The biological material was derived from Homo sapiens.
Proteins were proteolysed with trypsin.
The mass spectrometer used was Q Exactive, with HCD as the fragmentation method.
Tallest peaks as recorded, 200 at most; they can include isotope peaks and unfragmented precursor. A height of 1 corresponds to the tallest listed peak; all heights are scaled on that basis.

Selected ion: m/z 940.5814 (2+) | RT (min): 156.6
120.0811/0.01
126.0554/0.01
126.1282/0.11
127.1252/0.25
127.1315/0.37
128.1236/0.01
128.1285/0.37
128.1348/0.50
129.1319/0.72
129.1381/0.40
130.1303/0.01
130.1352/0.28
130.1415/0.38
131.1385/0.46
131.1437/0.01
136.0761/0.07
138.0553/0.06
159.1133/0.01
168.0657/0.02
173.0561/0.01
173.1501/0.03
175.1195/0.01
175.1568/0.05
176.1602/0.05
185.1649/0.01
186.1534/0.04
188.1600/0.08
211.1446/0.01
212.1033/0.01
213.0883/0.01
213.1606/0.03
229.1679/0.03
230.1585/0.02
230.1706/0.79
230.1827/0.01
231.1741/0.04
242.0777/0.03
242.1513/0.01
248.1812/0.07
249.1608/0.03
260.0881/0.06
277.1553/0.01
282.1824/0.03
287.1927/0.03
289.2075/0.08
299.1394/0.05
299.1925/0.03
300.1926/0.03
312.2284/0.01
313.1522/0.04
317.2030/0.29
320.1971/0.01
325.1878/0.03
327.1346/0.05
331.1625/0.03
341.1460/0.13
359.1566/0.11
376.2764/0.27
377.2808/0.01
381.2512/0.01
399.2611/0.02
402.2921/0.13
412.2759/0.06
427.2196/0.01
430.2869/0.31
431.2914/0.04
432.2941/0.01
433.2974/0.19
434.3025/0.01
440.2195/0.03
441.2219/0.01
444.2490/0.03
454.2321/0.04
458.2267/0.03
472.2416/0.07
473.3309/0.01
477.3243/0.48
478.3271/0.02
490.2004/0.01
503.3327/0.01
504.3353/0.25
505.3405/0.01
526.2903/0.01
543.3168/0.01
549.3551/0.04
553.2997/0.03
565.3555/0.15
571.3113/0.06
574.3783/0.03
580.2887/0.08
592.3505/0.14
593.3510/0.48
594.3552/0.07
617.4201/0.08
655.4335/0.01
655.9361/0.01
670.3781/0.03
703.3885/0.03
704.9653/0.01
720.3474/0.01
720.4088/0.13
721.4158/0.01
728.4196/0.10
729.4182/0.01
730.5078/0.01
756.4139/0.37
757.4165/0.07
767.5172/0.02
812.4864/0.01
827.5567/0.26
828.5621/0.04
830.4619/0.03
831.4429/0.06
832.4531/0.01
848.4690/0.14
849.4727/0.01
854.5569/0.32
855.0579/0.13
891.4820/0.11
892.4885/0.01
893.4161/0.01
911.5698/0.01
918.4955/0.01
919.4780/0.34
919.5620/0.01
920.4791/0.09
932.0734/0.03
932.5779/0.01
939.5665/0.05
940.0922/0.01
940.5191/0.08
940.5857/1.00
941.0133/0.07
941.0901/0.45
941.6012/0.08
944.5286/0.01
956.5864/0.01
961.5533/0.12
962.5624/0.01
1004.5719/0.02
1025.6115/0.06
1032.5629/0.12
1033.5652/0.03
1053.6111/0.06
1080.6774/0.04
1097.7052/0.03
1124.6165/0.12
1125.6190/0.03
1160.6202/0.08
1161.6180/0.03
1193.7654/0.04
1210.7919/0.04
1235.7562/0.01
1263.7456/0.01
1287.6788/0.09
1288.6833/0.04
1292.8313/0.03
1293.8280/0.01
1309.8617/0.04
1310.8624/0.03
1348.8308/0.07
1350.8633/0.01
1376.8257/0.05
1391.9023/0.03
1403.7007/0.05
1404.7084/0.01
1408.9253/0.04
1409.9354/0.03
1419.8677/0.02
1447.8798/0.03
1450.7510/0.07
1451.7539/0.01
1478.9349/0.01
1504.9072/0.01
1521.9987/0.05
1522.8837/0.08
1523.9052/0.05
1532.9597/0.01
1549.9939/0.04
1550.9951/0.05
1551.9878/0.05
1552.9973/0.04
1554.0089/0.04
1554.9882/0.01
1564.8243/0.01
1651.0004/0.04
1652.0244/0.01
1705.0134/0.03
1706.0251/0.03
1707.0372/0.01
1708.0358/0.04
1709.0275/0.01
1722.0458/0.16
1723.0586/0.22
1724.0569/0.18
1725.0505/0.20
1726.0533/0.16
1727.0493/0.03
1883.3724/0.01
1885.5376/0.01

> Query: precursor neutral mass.
1879.148 Da. Working: subtract the proton mass 1.00728 from the m/z, then multiply by 2.

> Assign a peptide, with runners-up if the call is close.
GDSVIVVLRNPLIAGK[TMT6plex] (99%)

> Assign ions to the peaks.
376.28 y1; 433.30 y2; 504.34 y3; 617.42 y4; 730.51 y5; 827.56 y6; 1097.71 y8; 549.36 y8^2; 1210.79 y9; 1309.86 y10; 655.43 y10^2; 1408.93 y11; 704.97 y11^2; 1522.00 y12; 854.56 y14^2; 173.06 b2; 260.09 b3; 359.16 b4; 472.24 b5; 571.31 b6; 670.38 b7; 1053.61 b10; 1263.75 b12; 1376.83 b13; 1447.88 b14; 1080.68 y8-17; 1193.77 y9-17; 1292.83 y10-17; 1391.90 y11-17; 242.08 b3-18; 341.15 b4-18; 454.23 b5-18; 553.30 b6-18; 331.16 a4; 444.25 a5; 543.32 a6; 1025.61 a10; 1235.76 a12; 1348.83 a13; 1419.87 a14; 932.07 parent-17^2; 940.59 parent^2; 242.15 int. IAG; 282.18 int. SVI-18; 300.19 int. SVI; 312.23 int. VIV; 325.19 int. NPL; 399.26 int. SVIV; 230.17 whole tag; 126.13 tag reporter; 127.13 tag reporter; 127.13 tag reporter; 128.12 tag reporter; 128.13 tag reporter; 128.13 tag reporter; 129.13 tag reporter; 129.14 tag reporter; 130.13 tag reporter; 130.14 tag reporter; 130.14 tag reporter; 131.14 tag reporter; 131.14 tag reporter; 231.17 whole tag M+1; 377.28 y1 M+1; 434.30 y2 M+1; 505.34 y3 M+1; 655.94 y10^2 M+1; 828.56 y6 M+1; 855.06 y14^2 M+1; 932.58 parent-17^2 M+1; 941.09 parent^2 M+1; 1293.83 y10-17 M+1; 1310.86 y10 M+1; 1409.94 y11 M+1

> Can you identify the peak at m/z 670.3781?
m/z 670.3781 corresponds to b7, i.e. the first 7 residues (GDSVIVV), charge 1+.

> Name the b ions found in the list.
b2, b3, b4, b5, b6, b7, b10, b12, b13 and b14.

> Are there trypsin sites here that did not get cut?
n = 1; after R9.